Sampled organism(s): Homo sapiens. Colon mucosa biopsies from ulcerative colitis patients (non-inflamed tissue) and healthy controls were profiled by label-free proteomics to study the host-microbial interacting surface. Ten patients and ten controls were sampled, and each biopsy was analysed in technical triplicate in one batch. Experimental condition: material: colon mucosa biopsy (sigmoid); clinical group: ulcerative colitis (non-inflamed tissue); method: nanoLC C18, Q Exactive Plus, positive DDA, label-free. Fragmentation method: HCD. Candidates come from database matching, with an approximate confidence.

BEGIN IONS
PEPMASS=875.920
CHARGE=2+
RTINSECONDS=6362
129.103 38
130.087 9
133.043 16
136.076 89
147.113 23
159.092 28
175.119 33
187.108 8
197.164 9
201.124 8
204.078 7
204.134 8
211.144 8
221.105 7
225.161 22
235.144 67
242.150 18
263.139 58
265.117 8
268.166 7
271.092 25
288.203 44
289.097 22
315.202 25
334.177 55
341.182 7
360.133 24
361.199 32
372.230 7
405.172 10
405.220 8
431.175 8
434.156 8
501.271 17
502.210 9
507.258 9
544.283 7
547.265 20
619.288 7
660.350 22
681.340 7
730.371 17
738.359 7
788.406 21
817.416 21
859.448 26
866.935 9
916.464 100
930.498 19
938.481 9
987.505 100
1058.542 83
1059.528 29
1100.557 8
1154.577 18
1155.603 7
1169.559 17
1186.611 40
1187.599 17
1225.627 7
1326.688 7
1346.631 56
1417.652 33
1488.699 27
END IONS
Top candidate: YVAAC(cam)QAAGAQLGEWR, probability 0.99
Share of listed intensity explained: 66% | Cleavages seen: 13 of 15 | Order taken from the database: Y1-V2, G13-E14
Fragment assignments:
Imm-C(cam)	133.043
Imm-Y	136.076
Imm-W	159.092
y1+	175.119
a2+	235.144
internal-QL	242.150
b2+	263.139
internal-C(cam)Q	289.097
b3+	334.177
internal-AC(cam)Q	360.133
y2+	361.199
b4+	405.220
internal-AAC(cam)Q	431.175
y4+	547.265
y5+	660.350
y6+	788.406
y7+	859.448
y8+	916.464
y9+	987.505
y10+	1058.542
y11-NH3+	1169.559
y11+	1186.611
y12+	1346.631
y13+	1417.652
y14+	1488.699